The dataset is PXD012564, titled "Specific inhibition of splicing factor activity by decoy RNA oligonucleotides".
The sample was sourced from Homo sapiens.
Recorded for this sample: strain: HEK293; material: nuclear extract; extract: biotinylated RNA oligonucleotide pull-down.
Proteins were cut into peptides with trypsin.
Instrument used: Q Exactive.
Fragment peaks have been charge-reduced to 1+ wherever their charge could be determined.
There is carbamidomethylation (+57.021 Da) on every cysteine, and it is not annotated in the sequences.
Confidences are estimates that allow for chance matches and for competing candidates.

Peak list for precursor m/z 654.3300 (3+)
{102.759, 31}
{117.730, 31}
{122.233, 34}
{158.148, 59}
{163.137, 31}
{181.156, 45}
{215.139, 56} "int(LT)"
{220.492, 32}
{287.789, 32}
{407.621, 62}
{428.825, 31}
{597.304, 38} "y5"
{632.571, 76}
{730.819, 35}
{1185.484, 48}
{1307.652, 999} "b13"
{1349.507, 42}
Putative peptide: TTSSVKSPSMSLTGHSTPR
Match confidence: 0.60
Measured neutral mass: 1959.968 Da